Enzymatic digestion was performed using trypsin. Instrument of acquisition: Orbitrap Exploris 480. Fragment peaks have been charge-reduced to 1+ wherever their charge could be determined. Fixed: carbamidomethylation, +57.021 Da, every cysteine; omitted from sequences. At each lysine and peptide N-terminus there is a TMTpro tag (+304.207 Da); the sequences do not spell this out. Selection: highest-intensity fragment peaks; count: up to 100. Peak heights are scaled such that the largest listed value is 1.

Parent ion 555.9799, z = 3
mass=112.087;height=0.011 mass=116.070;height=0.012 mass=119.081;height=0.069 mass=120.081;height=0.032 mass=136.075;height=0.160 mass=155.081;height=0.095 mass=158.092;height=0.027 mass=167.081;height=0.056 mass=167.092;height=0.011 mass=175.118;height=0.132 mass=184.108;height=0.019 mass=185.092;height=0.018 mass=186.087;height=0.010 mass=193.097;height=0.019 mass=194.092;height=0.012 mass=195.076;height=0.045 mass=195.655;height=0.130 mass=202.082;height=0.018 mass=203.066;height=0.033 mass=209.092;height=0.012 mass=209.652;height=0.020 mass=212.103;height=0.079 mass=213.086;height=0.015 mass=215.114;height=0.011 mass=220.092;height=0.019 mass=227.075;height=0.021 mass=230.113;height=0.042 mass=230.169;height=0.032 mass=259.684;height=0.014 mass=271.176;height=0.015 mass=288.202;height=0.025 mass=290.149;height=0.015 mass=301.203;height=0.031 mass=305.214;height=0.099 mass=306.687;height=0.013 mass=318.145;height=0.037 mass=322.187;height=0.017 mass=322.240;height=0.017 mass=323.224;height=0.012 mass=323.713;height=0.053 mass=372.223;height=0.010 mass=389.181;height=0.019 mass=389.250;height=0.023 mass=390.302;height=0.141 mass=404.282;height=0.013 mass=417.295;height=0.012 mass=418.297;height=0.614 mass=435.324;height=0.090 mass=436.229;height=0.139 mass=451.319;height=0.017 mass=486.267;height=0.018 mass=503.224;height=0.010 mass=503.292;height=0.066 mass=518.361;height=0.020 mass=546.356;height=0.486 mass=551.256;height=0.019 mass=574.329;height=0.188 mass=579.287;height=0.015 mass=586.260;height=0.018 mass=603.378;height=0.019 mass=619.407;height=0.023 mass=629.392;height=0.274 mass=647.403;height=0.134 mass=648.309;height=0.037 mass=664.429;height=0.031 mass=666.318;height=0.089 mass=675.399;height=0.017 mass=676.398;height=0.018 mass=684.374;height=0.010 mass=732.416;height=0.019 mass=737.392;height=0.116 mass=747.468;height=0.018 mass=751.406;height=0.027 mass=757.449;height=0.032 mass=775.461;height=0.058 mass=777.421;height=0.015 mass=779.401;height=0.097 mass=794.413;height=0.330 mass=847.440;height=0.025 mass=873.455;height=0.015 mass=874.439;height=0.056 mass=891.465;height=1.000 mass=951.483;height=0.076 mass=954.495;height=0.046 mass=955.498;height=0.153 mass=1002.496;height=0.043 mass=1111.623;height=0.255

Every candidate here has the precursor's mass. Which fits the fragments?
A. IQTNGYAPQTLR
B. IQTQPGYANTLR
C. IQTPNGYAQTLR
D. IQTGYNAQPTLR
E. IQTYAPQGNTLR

IQTQPGYANTLR, listed as B.

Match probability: 99%
Fragment matches: 175.118 -> y(1) +R, 288.202 -> y(2) +L, 389.250 -> y(3) +T, 503.292 -> y(4) +N, 574.329 -> y(5) +A, 737.392 -> y(6) +Y, 794.413 -> y(7) +G, 891.465 -> y(8) +P, 418.297 -> b(1) +I, 546.356 -> b(2) +Q, 647.403 -> b(3) +T, 775.461 -> b(4) +Q, 158.092 -> y(1)-NH3, 271.176 -> y(2)-NH3, 372.223 -> y(3)-NH3, 486.267 -> y(4)-NH3, 873.455 -> y(8)-H2O, 874.439 -> y(8)-NH3, 1002.496 -> y(9)-NH3, 629.392 -> b(3)-H2O, 757.449 -> b(4)-H2O, 390.302 -> a(1), 518.361 -> a(2), 619.407 -> a(3), 747.468 -> a(4), 155.081 -> internal PG, 186.087 -> internal AN, 212.103 -> internal QT-H2O, 230.113 -> internal QT, 318.145 -> internal PGY, 389.181 -> internal PGYA, 503.224 -> internal PGYAN, 112.087 -> immonium R-NH3, 136.075 -> immonium Y, 305.214 -> cleaved tag